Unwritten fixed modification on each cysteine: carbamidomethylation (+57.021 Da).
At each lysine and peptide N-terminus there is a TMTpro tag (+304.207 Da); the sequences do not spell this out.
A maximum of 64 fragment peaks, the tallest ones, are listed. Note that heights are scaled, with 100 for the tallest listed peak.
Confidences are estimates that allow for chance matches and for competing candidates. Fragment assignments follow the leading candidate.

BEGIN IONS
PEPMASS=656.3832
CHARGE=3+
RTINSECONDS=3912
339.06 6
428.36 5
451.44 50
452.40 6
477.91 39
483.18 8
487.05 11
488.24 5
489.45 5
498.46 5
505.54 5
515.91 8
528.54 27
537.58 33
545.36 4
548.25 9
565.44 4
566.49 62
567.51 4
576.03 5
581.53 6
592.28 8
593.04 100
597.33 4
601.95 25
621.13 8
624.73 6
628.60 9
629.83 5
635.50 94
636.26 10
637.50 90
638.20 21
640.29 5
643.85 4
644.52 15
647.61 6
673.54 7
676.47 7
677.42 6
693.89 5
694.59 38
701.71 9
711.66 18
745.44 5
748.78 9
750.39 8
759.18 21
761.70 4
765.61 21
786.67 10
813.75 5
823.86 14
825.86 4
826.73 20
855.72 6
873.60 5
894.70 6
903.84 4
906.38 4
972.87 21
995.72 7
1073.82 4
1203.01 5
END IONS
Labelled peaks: y1 = 451.44, y1 isotope = 452.40, b7-18^2+ = 477.91, b7^2+ = 487.05, y6^2+ = 498.46, b2 = 505.54, b8-18^2+ = 528.54, b8^2+ = 537.58, y7^2+ = 548.25, y2 = 566.49, y2 isotope = 567.51, b9-18^2+ = 593.04, b9^2+ = 601.95, b10-18^2+ = 628.60, b10^2+ = 637.50, b4 = 673.54, y3-18 = 676.47, y3 = 694.59, b11^2+ = 701.71, b12^2+ = 759.18, y4 = 765.61, b5 = 786.67, b6 = 873.60, y5 = 894.70, b7 = 972.87, y6 = 995.72, b8 = 1073.82
Best candidate: ISPALSVTEAQDK
Match confidence: 0.99
Alternatives: none
Formula: C74[13C]14H149N17[15N]4O28; Share of listed intensity explained: 64%; Cleavages seen: 10 of 12; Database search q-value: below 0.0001; Organism: Homo sapiens; Precursor neutral mass: 1966.128 Da; Order taken from the database: I1-S2, P3-A4

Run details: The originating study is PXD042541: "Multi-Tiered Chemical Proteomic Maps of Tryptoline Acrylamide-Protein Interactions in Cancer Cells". Material from Homo sapiens was analysed. Experimental condition: strain: Ramos; material: cells. Digestion of the proteins employed trypsin. Fragmentation = CID. MS2 resolution: low (0.5 m/z tolerance).